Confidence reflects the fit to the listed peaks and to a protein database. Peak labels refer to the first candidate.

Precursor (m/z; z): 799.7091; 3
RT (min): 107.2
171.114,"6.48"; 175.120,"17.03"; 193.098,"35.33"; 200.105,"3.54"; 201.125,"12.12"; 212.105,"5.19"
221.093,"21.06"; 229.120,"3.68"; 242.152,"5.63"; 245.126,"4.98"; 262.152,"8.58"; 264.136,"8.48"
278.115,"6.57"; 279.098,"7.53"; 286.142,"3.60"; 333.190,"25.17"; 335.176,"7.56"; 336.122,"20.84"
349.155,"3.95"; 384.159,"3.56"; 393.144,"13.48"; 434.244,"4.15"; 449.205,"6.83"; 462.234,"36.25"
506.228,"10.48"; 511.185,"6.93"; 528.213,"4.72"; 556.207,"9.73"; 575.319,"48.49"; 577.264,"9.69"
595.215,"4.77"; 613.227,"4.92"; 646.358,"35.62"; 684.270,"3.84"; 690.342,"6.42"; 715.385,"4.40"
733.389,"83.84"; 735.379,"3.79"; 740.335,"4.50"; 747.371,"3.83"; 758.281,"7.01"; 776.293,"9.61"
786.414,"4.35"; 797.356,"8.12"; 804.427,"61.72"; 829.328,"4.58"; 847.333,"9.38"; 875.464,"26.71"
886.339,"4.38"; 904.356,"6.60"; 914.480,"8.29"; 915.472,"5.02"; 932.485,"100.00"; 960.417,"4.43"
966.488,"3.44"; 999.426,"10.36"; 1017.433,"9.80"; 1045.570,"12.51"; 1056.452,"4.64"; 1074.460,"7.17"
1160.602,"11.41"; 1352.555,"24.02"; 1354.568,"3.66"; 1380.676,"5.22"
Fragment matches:
y1+ +R 175.120
y2+ +S 262.152
y3+ +A 333.190
y4+ +E 462.234
y5+ +L 575.319
y6+ +A 646.358
y7+ +S 733.389
y8+ +A 804.427
y9+ +A 875.464
y10+ +G 932.485
y11+ +I 1045.570
y12+ +D 1160.602
y14+ +GY 1380.676
b2+ +GY 221.093
b3+ +G 278.115
b4+ +D 393.144
b5+ +Y 556.207
b6+ +G 613.227
b7+ +Y 776.293
b8+ +A 847.333
b9+ +G 904.356
b10+ +L 1017.433
b11+ +G 1074.460
b13+ +YD 1352.555
y2-NH3+ 245.126
y7-H2O+ 715.385
y8-H2O+ 786.414
y10-H2O+ 914.480
b6-H2O+ 595.215
b7-H2O+ 758.281
b8-H2O+ 829.328
b9-H2O+ 886.339
b10-H2O+ 999.426
b11-H2O+ 1056.452
a2+ 193.098
a5+ 528.213
internal-GL 171.114
internal-GAA 200.105
internal-DI-CO 201.125
internal-DI 229.120
internal-AGL 242.152
internal-DY 279.098
internal-DIG 286.142
internal-YGD 336.122
internal-GYAG 349.155
internal-YGY 384.159
internal-LGYD 449.205
Top hit: GYGDYGYAGLGYDIGAASALEASR - near certain
PTMs: none
Precursor mass error: +5.6 ppm
Share of listed intensity explained: 89%
Bonds covered: 22 of 23
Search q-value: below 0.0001
Precursor neutral mass: 2396.105 Da
Order taken from the database: G1-Y2

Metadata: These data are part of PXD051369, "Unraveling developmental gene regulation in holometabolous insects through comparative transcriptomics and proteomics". The sample was sourced from Bombyx mori. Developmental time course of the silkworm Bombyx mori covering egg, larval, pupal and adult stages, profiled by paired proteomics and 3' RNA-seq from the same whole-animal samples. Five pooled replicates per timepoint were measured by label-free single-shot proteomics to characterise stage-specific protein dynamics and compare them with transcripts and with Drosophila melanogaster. Conditions of this sample: material: whole animal; time: egg, freshly laid (white); stage: egg. The digestion used trypsin. Instrument: Orbitrap Exploris 480 (fragmentation by HCD).